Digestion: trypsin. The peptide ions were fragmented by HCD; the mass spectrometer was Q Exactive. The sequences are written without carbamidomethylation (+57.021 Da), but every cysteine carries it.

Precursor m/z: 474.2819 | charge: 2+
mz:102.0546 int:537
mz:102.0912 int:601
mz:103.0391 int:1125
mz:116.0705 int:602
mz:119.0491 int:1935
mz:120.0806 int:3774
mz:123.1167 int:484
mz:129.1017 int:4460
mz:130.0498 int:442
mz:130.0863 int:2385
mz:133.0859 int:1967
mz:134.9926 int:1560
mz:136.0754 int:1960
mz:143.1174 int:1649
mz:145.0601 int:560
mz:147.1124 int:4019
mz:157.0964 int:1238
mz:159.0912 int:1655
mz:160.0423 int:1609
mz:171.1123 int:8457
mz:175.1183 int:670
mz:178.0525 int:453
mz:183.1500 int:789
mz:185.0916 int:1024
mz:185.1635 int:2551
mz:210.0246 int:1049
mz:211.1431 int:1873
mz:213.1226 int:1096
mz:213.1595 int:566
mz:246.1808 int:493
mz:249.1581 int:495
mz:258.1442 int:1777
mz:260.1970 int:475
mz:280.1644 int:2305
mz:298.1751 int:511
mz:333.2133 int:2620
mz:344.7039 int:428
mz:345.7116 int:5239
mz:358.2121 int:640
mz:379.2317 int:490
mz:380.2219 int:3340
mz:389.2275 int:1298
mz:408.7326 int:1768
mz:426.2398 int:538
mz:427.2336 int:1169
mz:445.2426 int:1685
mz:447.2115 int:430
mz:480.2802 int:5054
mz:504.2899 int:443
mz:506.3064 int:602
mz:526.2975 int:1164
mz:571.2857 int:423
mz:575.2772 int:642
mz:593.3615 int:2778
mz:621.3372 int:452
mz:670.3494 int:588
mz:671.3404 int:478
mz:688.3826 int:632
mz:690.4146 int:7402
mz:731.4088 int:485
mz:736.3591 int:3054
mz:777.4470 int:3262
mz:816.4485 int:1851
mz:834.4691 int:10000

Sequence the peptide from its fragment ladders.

Precursor m/z 474.2819 at 2+ works out to 946.549 Da neutral mass.

Reading from the C-terminal end, the y series starts at water plus a proton (19.018):
y1 147.1124: +128.0946 = K
y2 246.1808: +99.0684 = V
y3 333.2133: +87.0325 = S
y4 480.2802: +147.0669 = F
y5 593.3615: +113.0813 = L/I
y6 690.4146: +97.0531 = P
y7 777.4470: +87.0324 = S
y8 834.4691: +57.0221 = G
Taking the last y ion from MH+ leaves 113.09 = L/I

b ladder from the N-terminus, baseline proton = 1.007:
b2 171.1123: +170.1050 = a mass that would fit A + V, or G + L/I
b3 258.1442: +87.0319 = S

The peptide matched here is IGSPLFSVK; its mass is calculated as 946.549 Da. The masses do not tell L from I, so that choice is not read from the ladders.

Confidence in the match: near certain
Peak identities: 120.0806 (F immonium), 129.1017 (y1-18), 130.0863 (y1-17), 143.1174 (a2), 145.0601 (GS internal), 147.1124 (y1), 157.0964 (SP-28 internal), 171.1123 (b2), 183.1500 (PL-28 internal), 185.0916 (SP internal), 211.1431 (PL internal), 246.1808 (y2), 258.1442 (b3), 280.1644 (SPL-18 internal), 298.1751 (SPL internal), 333.2133 (y3), 345.7116 (y6^2), 358.2121 (PLF internal), 380.2219 (y7-18^2), 389.2275 (y7^2), 408.7326 (y8-18^2), 445.2426 (SPLF internal), 480.2802 (y4), 593.3615 (y5), 690.4146 (y6), 777.4470 (y7), 834.4691 (y8)